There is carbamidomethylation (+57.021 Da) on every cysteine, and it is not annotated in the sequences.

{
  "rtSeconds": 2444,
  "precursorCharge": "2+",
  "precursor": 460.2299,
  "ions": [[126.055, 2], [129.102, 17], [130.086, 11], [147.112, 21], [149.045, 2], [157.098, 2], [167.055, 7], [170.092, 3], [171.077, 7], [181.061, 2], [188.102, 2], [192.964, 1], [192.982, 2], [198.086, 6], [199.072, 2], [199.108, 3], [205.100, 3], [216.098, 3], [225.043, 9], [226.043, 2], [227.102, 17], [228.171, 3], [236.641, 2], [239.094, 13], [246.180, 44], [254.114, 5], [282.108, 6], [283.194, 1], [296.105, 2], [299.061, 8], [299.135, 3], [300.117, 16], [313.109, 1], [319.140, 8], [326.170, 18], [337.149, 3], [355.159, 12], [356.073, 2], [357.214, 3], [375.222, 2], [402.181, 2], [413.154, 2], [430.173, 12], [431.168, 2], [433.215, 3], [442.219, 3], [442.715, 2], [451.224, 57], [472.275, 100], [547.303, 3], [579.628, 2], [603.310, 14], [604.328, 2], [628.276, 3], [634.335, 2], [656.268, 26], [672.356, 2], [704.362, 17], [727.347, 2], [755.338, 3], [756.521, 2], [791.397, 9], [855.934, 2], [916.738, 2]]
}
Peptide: QSTMPEVK, 0.99
Molecular formula: C38H66N10O14S
Error: -3.1 ppm
Organism: Homo sapiens
Stretches of unproven order: none
Matched peaks: 147.112 is y1 +K, 246.180 is y2 +V, 375.222 is y3 +E, 472.275 is y4 +P, 236.641 is y4²⁺, 603.310 is y5 +M, 704.362 is y6 +T, 791.397 is y7 +S, 216.098 is b2 +QS, 129.102 is y1-H2O, 130.086 is y1-NH3, 228.171 is y2-H2O, 357.214 is y3-H2O, 198.086 is b2-H2O, 199.072 is b2-NH3, 299.135 is b3-H2O, 300.117 is b3-NH3, 430.173 is b4-H2O, 656.268 is b6-H2O, 755.338 is b7-H2O, 188.102 is a2, 451.224 is parent-H2O²⁺, 199.108 is PE-CO internal, 227.102 is PE internal, 326.170 is PEV internal

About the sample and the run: Species sampled: Homo sapiens. Fragmentation: HCD.